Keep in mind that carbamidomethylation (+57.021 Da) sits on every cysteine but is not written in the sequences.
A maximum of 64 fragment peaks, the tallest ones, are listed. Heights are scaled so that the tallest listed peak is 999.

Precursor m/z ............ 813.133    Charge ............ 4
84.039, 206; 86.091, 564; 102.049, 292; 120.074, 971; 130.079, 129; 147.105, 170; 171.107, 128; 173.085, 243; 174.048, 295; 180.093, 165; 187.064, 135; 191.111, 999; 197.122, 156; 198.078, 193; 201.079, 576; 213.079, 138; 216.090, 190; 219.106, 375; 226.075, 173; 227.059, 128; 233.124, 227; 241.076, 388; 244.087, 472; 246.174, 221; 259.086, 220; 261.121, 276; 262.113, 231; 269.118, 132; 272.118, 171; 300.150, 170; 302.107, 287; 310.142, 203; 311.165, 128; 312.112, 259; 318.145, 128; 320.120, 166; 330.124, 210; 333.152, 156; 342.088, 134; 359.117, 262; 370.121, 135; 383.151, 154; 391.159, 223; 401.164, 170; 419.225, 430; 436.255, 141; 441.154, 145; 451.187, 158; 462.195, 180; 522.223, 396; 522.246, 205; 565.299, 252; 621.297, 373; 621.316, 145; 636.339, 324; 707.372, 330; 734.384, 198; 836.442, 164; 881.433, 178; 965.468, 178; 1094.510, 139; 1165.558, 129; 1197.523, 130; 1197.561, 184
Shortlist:
1. AFNEDPDTHAVIM[Oxidation]IGEIGGTAEEEAAEW[Trp->Kynurenin]VK, 0.40
Interpreted peaks:
84.039, 206 ?; 86.091, 564 ?; 102.049, 292 ?; 120.074, 971 ?; 130.079, 129 ?; 147.105, 170 ?; 171.107, 128 ?; 173.085, 243 ?; 174.048, 295 ?; 180.093, 165 ?; 187.064, 135 ?; 191.111, 999 ?; 197.122, 156 ?; 198.078, 193 ?; 201.079, 576 ?; 213.079, 138 ?; 216.090, 190 ?; 219.106, 375 ?; 226.075, 173 ?; 227.059, 128 ?; 233.124, 227 ?; 241.076, 388 ?; 244.087, 472 ?; 246.174, 221 ?; 259.086, 220 ?; 261.121, 276 ?; 262.113, 231 ?; 269.118, 132 ?; 272.118, 171 ?; 300.150, 170 ?; 302.107, 287 ?; 310.142, 203 ?; 311.165, 128 ?; 312.112, 259 ?; 318.145, 128 ?; 320.120, 166 ?; 330.124, 210 ?; 333.152, 156 b3; 342.088, 134 ?; 359.117, 262 ?; 370.121, 135 ?; 383.151, 154 ?; 391.159, 223 ?; 401.164, 170 ?; 419.225, 430 y3-NH3; 436.255, 141 y3; 441.154, 145 ?; 451.187, 158 ?; 462.195, 180 b4; 522.223, 396 ?; 522.246, 205 ?; 565.299, 252 y4; 621.297, 373 ?; 621.316, 145 ?; 636.339, 324 y5; 707.372, 330 y6; 734.384, 198 ?; 836.442, 164 ?; 881.433, 178 ?; 965.468, 178 y8; 1094.510, 139 y9; 1165.558, 129 y10; 1197.523, 130 b11; 1197.561, 184 ?

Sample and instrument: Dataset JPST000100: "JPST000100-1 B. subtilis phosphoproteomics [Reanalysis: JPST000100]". The sample is from Bacillus subtilis. Sample details: extract: phosphopeptide enrichment. The proteins had been digested by trypsin. The peptides were measured on TripleTOF 5600.